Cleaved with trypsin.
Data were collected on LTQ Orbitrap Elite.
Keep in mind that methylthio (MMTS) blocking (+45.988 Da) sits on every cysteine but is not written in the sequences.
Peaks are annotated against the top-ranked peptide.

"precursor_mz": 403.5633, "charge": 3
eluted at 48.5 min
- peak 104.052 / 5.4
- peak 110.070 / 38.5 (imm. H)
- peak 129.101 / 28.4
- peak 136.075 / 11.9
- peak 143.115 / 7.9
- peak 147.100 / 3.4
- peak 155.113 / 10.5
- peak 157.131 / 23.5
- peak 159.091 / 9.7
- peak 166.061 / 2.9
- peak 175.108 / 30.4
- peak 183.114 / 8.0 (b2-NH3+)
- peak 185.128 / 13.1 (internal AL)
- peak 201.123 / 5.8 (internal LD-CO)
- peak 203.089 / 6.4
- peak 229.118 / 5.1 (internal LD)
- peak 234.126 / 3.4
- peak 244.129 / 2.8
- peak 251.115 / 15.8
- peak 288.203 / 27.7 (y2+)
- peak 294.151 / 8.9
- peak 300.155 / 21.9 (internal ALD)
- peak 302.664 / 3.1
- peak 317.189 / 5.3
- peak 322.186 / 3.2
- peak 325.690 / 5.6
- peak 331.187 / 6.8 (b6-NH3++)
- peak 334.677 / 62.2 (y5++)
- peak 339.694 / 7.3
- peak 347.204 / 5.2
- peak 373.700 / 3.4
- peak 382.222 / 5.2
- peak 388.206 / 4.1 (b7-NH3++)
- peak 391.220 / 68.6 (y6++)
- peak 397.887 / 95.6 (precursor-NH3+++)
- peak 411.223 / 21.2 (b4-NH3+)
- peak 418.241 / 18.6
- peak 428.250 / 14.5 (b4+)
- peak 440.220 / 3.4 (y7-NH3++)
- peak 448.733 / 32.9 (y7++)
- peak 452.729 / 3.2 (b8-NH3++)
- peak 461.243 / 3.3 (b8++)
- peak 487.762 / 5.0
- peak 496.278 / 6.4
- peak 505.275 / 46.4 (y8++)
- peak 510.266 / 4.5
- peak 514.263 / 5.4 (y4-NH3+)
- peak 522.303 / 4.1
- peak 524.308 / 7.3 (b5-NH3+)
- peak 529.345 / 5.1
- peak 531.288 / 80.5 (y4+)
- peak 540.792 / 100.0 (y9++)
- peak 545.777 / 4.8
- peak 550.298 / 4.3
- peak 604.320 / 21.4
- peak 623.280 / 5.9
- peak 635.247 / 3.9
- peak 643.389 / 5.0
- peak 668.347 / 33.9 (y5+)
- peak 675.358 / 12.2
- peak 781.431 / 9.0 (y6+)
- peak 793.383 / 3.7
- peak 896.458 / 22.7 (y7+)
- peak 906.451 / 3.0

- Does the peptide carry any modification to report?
  None to report.

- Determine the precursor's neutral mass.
  1207.668 Da, calculated as (m/z − 1.00728) × 3.

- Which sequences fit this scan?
  KALDLHNELR
How sure: almost certain

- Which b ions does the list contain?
  b4 and b8.

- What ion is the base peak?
  Peak m/z 540.792 -> y9++: the last 9 residues (ALDLHNELR), charge 2+.

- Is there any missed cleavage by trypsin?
  1 left uncut: after K1.